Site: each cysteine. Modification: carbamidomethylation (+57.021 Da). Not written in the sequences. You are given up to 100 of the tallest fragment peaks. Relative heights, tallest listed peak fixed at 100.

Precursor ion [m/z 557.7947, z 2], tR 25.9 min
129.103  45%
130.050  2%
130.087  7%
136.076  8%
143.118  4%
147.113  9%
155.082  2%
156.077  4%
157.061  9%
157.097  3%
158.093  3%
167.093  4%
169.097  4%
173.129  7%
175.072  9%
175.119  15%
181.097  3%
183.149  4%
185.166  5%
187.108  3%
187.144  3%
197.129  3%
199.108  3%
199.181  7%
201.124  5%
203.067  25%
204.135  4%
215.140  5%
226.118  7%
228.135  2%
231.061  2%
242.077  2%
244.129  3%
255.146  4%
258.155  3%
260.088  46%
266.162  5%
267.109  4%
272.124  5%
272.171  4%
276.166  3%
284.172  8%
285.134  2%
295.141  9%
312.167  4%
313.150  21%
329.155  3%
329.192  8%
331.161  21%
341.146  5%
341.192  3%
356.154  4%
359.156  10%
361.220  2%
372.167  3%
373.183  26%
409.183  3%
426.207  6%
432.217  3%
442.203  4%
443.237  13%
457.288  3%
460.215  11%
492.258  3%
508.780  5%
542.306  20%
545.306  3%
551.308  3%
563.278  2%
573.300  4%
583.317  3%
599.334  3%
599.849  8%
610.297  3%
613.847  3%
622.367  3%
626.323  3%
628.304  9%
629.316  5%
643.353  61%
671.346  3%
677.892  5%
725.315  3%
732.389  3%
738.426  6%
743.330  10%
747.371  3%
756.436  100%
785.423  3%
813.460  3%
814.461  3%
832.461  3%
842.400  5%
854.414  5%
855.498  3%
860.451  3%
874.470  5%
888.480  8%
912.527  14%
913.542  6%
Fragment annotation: y_1 175.119, y_2 272.171, y_3 329.192, y_4 443.237, y_5 542.306, y_6 643.353, y_7 756.436, y_8 855.498, y_9 912.527, b_2 203.067, b_3 260.088, b_4 359.156, y_1-NH3 158.093, y_2-NH3 255.146, y_3-NH3 312.167, y_4-NH3 426.207, y_6-NH3 626.323, y_7-H2O 738.426, b_3-H2O 242.077, b_4-H2O 341.146, a_2 175.072, a_4 331.161, int GV-CO 129.103, int GP 155.082, int GV 157.097, int TV-CO 173.129, int LT-CO 187.144, int LT-H2O 197.129, int TV 201.124, int LT 215.140, int DGV 272.124
Sequence: SDGVLTVNGPR - almost certain
PTMs: none
Backbone bonds with an ion: 9 of 10
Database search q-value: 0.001
Protein: Alpha-crystallin B chain (CRYAB, P02511)
Position in protein: 139-149
Protein's organism: Homo sapiens
Observed mass: 1113.575 Da

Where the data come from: Origin (species): Homo sapiens. Cleavage enzyme: trypsin. MS instrument: Q Exactive | fragmentation: HCD.